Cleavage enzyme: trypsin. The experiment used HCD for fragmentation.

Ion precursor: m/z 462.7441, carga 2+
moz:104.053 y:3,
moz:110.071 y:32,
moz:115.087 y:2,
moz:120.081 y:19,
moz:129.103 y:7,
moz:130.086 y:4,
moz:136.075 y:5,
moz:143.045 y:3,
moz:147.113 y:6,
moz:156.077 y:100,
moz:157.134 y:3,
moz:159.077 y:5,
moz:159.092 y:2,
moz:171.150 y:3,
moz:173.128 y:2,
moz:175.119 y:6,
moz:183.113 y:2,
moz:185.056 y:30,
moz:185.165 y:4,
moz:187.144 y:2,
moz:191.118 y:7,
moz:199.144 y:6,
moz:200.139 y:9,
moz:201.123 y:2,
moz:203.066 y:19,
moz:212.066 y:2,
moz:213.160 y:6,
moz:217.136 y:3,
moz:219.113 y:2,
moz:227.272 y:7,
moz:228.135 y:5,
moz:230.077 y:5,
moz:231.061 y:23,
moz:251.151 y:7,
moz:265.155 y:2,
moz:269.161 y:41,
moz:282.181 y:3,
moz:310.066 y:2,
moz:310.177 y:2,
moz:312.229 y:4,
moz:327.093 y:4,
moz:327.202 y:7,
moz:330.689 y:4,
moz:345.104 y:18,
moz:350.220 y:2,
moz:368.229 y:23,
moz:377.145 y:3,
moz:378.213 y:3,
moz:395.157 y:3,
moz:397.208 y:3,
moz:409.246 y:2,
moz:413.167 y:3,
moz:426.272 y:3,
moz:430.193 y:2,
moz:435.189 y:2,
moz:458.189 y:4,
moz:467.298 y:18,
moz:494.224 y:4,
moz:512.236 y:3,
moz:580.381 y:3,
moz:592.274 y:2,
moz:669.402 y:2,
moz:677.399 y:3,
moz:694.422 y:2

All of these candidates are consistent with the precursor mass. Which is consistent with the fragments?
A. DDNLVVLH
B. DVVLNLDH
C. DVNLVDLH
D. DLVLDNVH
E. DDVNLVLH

Option A, DDNLVVLH. Matched b and y fragment ions: 9 for A, 1 for B, 2 for C, 1 for D and 5 for E.

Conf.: very strong, 99%
Labelled peaks:
y1 +H	156.077
y2 +L	269.161
y3 +V	368.229
y4 +V	467.298
y5 +L	580.381
y6 +N	694.422
b2 +DD	231.061
b3 +N	345.104
b4 +L	458.189
y2-H2O	251.151
y3-H2O	350.220
y6-NH3	677.399
b3-H2O	327.093
a2	203.066
a4	430.193
internal VV-CO	171.150
internal LV-CO	185.165
internal VV	199.144
internal NL-CO	200.139
internal LV	213.160
internal NL	228.135
internal DN	230.077
internal LVV	312.229
internal NLV	327.202
internal NLVV	426.272
Imm-H	110.071